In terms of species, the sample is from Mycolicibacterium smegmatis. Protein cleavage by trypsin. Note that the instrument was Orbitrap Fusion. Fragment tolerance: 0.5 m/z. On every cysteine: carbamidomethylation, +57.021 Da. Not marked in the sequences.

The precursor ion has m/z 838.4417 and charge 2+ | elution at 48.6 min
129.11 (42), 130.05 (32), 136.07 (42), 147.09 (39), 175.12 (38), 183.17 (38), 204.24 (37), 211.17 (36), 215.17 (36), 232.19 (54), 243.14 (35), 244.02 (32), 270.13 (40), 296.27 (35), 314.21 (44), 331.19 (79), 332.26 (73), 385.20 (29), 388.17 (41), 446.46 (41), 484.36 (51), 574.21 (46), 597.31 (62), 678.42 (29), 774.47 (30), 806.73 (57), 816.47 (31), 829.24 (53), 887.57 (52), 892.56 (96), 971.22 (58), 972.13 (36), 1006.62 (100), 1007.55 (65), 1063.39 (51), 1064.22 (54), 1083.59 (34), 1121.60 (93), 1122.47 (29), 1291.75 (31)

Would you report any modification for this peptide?
None to report.

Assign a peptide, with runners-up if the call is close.
  ELAAAVDNPVVLHDGR 0.99

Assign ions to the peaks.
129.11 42 none
130.05 32 none
136.07 42 none
147.09 39 none
175.12 38 y1+
183.17 38 none
204.24 37 none
211.17 36 none
215.17 36 a2+
232.19 54 y2+
243.14 35 b2+
244.02 32 none
270.13 40 none
296.27 35 b3-H2O+
314.21 44 b3+
331.19 79 none
332.26 73 none
385.20 29 b4+
388.17 41 none
446.46 41 none
484.36 51 y4+
574.21 46 none
597.31 62 y5+
678.42 29 y6-H2O+
774.47 30 none
806.73 57 none
816.47 31 none
829.24 53 precursor-H2O++
887.57 52 none
892.56 96 y8+
971.22 58 none
972.13 36 none
1006.62 100 y9+
1007.55 65 y9+ 13C
1063.39 51 none
1064.22 54 none
1083.59 34 none
1121.60 93 y10+
1122.47 29 y10+ 13C
1291.75 31 y12+

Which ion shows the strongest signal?
It is y9+ at m/z 1006.62: the last 9 residues (NPVVLHDGR), charge 1+.